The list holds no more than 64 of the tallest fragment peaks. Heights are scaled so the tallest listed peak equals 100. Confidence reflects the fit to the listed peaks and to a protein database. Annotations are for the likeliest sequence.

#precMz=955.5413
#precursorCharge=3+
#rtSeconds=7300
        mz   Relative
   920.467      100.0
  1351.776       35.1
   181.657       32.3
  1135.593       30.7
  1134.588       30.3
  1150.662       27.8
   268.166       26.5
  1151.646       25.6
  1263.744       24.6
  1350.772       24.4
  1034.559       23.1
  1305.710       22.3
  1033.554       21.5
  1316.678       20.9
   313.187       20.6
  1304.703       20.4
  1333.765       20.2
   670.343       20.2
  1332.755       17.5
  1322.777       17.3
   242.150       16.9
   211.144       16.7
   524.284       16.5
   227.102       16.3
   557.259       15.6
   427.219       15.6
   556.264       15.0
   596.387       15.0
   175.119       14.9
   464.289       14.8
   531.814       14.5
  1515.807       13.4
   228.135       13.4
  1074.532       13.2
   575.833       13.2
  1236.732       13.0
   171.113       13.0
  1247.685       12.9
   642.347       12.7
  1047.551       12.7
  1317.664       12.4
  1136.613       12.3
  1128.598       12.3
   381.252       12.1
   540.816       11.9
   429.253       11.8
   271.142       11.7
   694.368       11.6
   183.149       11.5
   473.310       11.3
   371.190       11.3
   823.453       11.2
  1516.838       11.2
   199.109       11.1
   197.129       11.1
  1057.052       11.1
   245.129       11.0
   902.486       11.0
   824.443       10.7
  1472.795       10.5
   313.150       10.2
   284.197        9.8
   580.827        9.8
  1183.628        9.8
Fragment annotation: y(1) 175.119 | y(5) 694.368 | y(7) 920.467 | y(8) 1033.554 | y(9) 1134.588 | y(10) 1247.685 | y(11) 1304.703 | b(3) 228.135 | b(6) 596.387 | b(12) 1150.662 | b(12)^2 575.833 | b(13) 1263.744 | b(14) 1350.772 | b(14)-H2O 1332.755 | a(14) 1322.777 | int. PLG 268.166 | int. AVL 284.197 | int. PLGL 381.252 | y(8) isotope 1034.559 | y(9) isotope 1135.593 | y(11) isotope 1305.710 | b(14)-H2O isotope 1333.765 | b(14) isotope 1351.776
Peptide call: VGAVLRPEVSAALSPLGLTLPEFVC[+57.0215]LR - highly likely
Modified residues: carbamidomethylation on C25
Elemental formula: C130H218N34O36S
Calculated mass: 2863.5994 Da
Backbone bonds with an ion: 12 of 26
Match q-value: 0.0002
Protein match: HTH-type transcriptional repressor Rv2887 (Rv2887, P9WME9)
Location: 16-42
Organism: Mycobacterium tuberculosis
Order taken from the database: V1-A3, V4-R6, P7-A12, P15-L16, P21-E22, F23-L26

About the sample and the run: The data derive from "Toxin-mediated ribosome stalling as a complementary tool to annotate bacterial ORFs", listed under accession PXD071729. The sample was obtained from Mycobacterium tuberculosis H37Rv. The peptides result from digestion with trypsin. Instrument = Orbitrap Eclipse.